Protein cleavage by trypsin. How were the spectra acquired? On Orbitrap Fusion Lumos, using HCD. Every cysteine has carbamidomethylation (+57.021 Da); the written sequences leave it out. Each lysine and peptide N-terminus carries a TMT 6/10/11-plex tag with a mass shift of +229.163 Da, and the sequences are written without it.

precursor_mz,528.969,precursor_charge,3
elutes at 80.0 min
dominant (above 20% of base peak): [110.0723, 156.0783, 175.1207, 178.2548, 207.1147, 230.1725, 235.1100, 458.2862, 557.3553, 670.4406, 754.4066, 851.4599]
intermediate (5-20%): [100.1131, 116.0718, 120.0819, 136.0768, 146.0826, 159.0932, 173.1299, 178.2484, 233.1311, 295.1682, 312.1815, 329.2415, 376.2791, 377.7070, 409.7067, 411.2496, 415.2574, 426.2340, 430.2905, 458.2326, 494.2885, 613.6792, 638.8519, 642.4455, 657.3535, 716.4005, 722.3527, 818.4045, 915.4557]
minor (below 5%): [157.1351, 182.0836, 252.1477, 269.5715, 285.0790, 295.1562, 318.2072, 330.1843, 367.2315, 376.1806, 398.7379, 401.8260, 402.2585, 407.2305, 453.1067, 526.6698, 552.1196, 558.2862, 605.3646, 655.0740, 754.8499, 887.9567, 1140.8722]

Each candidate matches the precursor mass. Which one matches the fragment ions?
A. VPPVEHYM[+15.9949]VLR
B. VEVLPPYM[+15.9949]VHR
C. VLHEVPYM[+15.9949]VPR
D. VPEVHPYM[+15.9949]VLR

B. Totals of matched b and y ions: 2 for A, 12 for B, 3 for C and 2 for D.

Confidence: 0.99
Peak annotations: 110.0723 (H immonium), 136.0768 (Y immonium), 175.1207 (y1), 230.1725 (cleaved tag), 295.1562 (y2-NH3), 312.1815 (y2), 329.2415 (b1), 377.7070 (y6-CH4SO++), 409.7067 (y6++), 411.2496 (y3), 426.2340 (y7-CH4SO++), 430.2905 (a2), 458.2326 (y7++), 458.2862 (b2), 494.2885 (y4-CH4SO), 557.3553 (b3), 558.2862 (y4), 642.4455 (a4), 657.3535 (y5-CH4SO), 670.4406 (b4), 754.4066 (y6-CH4SO), 818.4045 (y6), 851.4599 (y7-CH4SO), 915.4557 (y7)